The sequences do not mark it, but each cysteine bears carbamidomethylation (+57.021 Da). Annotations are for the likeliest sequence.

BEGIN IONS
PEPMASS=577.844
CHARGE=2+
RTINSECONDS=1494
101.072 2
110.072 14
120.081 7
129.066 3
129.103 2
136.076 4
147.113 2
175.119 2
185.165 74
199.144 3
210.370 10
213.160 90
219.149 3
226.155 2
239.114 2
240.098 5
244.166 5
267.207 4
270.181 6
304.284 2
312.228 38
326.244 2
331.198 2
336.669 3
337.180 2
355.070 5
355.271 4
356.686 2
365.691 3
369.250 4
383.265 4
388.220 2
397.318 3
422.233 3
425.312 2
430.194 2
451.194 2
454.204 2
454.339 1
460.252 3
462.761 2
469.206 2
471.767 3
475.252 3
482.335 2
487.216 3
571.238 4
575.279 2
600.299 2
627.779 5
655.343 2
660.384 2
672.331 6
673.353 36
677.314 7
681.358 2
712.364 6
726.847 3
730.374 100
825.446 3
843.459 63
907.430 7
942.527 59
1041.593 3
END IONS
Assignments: 730.37 (y8), 213.16 (b2), 185.17 (a2), 843.46 (y9), 942.53 (y10), 312.23 (b3), 673.35 (y7), 270.18 (int(VLG)), 712.36 (y8-H2O), 244.17 (y2), 369.25 (int(VVLG)), 397.32 (a4), 825.45 (y9-H2O), 422.23 (y9^2), 365.69 (y8^2), 199.14 (int(VV)), 1041.59 (y11), 475.25 (y5), 471.77 (y10^2), 655.34 (y7-H2O), 425.31 (b4), 337.18 (y7^2), 356.69 (y8-H2O^2), 129.10 (y1-H2O), 430.19 (int(PTSGS)), 147.11 (y1), 331.20 (y3), 482.34 (b5), 462.76 (y10-H2O^2), 226.16 (y2-H2O), 388.22 (y4), 454.34 (a5)
Proposed peptide: LVVLGPTSGSPK
Estimated probability: 99%
Calculated monoisotopic mass: 1153.6707 Da
Matched intensity: 80%
Bonds covered: 10 of 11
Protein match: THAP domain-containing protein 8 (THAP8, Q8NA92)
Residues: 130-141
Species: Homo sapiens

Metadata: The sample comes from Homo sapiens. Conditions of this sample: strain: U2OS; material: cells; method: Q Exactive HF; fraction: F5. Digestion: trypsin. Ion dissociation was performed by HCD.